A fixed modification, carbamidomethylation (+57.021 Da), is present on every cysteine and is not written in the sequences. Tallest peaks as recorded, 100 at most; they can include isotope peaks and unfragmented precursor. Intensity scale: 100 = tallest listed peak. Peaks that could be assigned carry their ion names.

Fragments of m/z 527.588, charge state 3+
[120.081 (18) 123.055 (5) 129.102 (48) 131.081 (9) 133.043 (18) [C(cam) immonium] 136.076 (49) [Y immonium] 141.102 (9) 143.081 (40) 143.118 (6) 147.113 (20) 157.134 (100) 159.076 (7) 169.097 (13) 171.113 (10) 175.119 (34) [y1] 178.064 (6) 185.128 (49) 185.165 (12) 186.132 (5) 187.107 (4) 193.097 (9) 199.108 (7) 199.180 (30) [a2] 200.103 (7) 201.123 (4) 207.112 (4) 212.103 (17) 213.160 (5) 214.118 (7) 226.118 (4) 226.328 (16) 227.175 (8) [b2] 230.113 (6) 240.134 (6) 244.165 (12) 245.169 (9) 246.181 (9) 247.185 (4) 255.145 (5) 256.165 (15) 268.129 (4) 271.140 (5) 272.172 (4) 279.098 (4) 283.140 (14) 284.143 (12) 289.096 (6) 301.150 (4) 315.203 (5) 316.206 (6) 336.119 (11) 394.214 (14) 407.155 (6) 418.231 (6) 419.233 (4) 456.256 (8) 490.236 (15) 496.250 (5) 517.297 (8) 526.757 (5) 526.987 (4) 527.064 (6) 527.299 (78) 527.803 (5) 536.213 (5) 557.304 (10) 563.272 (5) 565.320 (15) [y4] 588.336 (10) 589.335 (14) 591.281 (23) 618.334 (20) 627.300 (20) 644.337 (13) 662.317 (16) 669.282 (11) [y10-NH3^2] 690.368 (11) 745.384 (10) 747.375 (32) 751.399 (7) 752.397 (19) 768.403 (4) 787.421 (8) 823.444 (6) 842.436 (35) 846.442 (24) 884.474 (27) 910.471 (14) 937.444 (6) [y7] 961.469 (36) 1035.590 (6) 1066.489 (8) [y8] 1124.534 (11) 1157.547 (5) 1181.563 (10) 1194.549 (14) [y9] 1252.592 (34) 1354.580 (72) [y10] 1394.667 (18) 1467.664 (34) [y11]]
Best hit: ILCQEEQDAYRR
P(correct): 0.99
Elemental formula: C65H105N21O23S; Monoisotopic mass: 1579.7413 Da; Intensity explained: 20%; Cleavages seen: 7 of 11; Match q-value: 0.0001; Observed mass: 1579.742 Da
Probably mixed in: ALAAAGYDVEKNNSR (3+, m/z 526.93): b2 185.13, b3 256.17, y4 490.24, y5 618.33, y6 747.38, y7 846.44, y8 961.47, y9 1124.53, y11 1252.59, y13 1394.67

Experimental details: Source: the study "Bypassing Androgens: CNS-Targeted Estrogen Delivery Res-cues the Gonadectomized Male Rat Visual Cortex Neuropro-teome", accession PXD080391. Species: Rattus norvegicus. Digest: trypsin. MS used: Orbitrap Exploris 480.